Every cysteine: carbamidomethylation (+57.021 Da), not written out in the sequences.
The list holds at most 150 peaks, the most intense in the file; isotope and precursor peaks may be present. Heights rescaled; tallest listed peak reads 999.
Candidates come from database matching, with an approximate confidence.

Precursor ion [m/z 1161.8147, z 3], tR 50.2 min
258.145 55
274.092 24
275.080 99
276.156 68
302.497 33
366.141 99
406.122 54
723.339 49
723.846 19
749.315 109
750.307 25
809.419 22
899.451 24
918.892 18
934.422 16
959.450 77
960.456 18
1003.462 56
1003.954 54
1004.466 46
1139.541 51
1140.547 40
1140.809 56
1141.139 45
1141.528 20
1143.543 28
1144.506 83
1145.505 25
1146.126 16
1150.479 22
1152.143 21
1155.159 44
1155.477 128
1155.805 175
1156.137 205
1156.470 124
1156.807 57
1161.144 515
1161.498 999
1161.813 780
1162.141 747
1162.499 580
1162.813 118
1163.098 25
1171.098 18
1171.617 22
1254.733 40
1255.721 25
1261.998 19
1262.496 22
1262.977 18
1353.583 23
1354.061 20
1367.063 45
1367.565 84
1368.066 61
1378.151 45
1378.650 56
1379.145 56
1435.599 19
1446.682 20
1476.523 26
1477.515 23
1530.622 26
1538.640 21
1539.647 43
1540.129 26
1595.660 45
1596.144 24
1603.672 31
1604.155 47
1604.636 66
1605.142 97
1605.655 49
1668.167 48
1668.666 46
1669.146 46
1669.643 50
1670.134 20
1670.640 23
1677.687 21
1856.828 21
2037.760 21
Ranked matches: unknown
Observed mass: 3482.422 Da

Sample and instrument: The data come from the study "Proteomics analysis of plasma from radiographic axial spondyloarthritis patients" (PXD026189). The biological source of the sample is Homo sapiens. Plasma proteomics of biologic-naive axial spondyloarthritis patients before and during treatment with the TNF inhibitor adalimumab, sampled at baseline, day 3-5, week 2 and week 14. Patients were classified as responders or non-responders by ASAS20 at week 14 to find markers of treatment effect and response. Plasma depleted of six abundant proteins (Hu6 affinity cartridge), short SDS-PAGE migration, single band excised, trypsin digestion, label-free LC-MS/MS on Q Exactive HF. The sample: material: depleted plasma; time: baseline; treatment: none (pre-treatment); clinical group: axial spondyloarthritis, responder. Peptides were generated by digestion with trypsin. The instrument was Q Exactive HF.